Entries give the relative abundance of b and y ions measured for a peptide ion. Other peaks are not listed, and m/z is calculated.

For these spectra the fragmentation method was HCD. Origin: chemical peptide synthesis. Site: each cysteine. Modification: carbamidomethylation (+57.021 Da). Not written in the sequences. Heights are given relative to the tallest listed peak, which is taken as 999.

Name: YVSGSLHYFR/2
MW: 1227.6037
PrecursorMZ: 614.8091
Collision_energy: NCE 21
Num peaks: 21
175.119 50 y1
263.139 460 b2
322.187 70 y2
350.171 70 b3
407.193 20 b4
411.716 10 y6^2
440.227 70 y7^2
483.743 999 y8^2
485.251 130 y3
494.225 30 b5
533.277 190 y9^2
607.309 40 b6
622.310 210 y4
735.394 70 y5
744.367 80 b7
822.426 60 y6
879.447 120 y7
907.431 50 b8
966.479 939 y8
1054.499 30 b9
1065.548 20 y9

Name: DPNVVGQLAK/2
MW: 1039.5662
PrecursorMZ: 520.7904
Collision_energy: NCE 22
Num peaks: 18
147.113 60 y1
213.087 90 b2
218.150 60 y2
327.130 200 b3
331.234 40 y3
414.751 60 y8^2
426.198 559 b4
459.293 20 y4
463.277 220 y9^2
516.314 440 y5
525.267 190 b5
582.288 10 b6
615.382 999 y6
710.347 20 b7
714.451 130 y7
823.431 30 b8
828.494 130 y8
894.468 40 b9

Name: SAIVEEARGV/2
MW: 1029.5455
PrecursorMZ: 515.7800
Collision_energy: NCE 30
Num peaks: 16
118.086 20 y1
159.076 170 b2
175.108 10 y2
272.160 450 b3
331.209 40 y3
371.229 50 b4
380.203 30 y7^2
402.246 150 y4
436.745 50 y8^2
500.271 10 b5
531.289 250 y5
660.331 969 y6
759.400 999 y7
856.452 20 b8
872.484 180 y8
913.474 10 b9

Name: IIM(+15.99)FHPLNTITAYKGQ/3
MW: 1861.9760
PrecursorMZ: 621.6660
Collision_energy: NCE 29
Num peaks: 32
147.076 60 y1
204.098 10 y2
227.175 270 b2
329.673 20 b5^2
332.193 290 y3
334.174 60 y6^2
374.211 140 b3
390.716 10 y7^2
434.741 30 b7^2
491.763 120 b8^2
495.256 310 y4
521.279 100 b4
542.286 210 b9^2
566.293 260 y5
598.828 10 b10^2
603.330 40 y11^2
649.352 70 b11^2
658.338 130 b5
667.341 999 y6
671.859 40 y12^2
745.394 40 y13^2
755.391 20 b6
780.425 90 y7
818.911 280 y14^2
868.475 40 b7
875.453 120 y15^2
881.473 40 y8
982.518 130 b8
995.516 50 y9
1083.566 310 b9
1196.650 40 b10
1205.652 90 y11

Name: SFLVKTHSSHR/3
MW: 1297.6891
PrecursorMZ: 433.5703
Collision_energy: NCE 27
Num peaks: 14
175.119 90 y1
235.108 320 b2
312.154 40 y5^2
348.192 50 b3
362.678 60 y6^2
426.725 330 y7^2
447.260 10 b4
476.260 440 y8^2
486.242 150 y4
532.802 999 y9^2
606.336 60 y10^2
623.301 90 y5
724.349 160 y6
852.443 60 y7

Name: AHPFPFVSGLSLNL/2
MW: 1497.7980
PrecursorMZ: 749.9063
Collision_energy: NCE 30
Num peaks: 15
209.103 999 b2
246.145 948 y2
446.261 112 y4
453.224 469 b4
470.737 112 b9^2
527.279 235 b10^2
570.795 112 b11^2
697.346 224 b6
796.414 734 b7
883.446 265 b8
940.468 591 b9
1053.552 591 b10
1140.584 489 b11
1253.668 214 b12
1290.709 153 y12

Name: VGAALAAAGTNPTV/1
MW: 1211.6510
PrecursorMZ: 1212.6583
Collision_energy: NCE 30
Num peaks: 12
299.171 210 b4
316.187 999 y3
412.255 200 b5
430.230 210 y4
483.293 480 b6
554.330 859 b7
625.367 539 b8
659.336 270 y7
682.388 320 b9
730.373 230 y8
783.436 220 b10
897.479 200 b11

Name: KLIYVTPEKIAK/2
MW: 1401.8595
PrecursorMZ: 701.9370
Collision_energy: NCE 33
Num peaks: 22
147.113 177 y1
218.150 387 y2
242.186 338 b2
331.234 145 y3
355.270 483 b3
393.740 32 y7^2
459.329 209 y4
518.334 177 b4
524.805 48 y9^2
581.348 81 y10^2
617.402 258 b5
685.424 967 y6
718.450 209 b6
786.472 709 y7
885.540 564 y8
944.545 274 b8
1048.604 999 y9
1072.640 97 b9
1161.688 789 y10
1185.724 129 b10
1256.761 64 b11
1274.772 274 y11